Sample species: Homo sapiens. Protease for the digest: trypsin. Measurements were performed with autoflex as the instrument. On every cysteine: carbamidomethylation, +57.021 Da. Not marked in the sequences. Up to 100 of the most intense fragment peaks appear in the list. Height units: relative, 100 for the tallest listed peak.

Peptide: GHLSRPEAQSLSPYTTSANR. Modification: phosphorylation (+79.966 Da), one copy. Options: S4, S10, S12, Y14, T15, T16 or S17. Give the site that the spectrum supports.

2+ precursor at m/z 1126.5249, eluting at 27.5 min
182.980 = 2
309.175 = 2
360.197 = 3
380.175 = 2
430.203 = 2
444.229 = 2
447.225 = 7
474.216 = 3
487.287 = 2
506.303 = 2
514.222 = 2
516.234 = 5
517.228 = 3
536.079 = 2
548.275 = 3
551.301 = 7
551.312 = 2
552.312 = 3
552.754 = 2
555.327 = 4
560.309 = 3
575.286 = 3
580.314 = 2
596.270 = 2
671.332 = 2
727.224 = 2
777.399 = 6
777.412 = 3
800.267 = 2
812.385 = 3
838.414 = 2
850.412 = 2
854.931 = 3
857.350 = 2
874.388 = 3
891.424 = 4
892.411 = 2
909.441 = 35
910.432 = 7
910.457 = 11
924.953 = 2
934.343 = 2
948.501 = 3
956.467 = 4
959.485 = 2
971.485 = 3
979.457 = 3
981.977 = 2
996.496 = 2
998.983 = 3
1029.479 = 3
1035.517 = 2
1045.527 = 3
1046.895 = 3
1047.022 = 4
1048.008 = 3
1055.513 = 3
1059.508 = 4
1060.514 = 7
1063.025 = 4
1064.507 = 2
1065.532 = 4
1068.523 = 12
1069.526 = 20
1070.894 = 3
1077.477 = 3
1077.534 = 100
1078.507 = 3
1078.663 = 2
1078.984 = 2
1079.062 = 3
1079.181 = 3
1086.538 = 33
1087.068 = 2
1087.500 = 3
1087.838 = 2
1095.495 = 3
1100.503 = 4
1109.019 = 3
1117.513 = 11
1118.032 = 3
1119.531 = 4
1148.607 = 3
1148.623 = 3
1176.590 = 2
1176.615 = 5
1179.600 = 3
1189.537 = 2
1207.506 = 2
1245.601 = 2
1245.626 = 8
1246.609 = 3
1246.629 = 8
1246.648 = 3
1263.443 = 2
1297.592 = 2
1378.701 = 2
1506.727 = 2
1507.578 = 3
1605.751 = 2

b11 at 1176.615 and y10 at 1189.537: consistent with S12, not with S10. Fits S12, not Y14: y7 at 812.385 and y8 at 909.441. Modification at S12 explains y7 at 812.385 and y8 at 909.441; modification at T15 does not. Assigned site S12: GHLSRPEAQSLS(+79.97)PYTTSANR.

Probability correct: 98%
Interpreted peaks: y3 +ANR at 360.20, y4 +S at 447.23, y5 +T at 548.28, y7 +YT at 812.39, y8 +P at 909.44, y10 +LS(+79.97) at 1189.54, y18++ at 1029.48, b5 at 551.30, b7 +PE at 777.40, b11 at 1176.62, y4-NH3 at 430.20, y8-H2O at 891.42, y8-NH3 at 892.41, y14-H3PO4 at 1506.73, b10-H2O at 1045.53, b12-H3PO4 at 1245.63, a11 at 1148.61, prec-H3PO4++ at 1077.53, prec-H2O++ at 1117.51, b12-H3PO4 isotope at 1246.63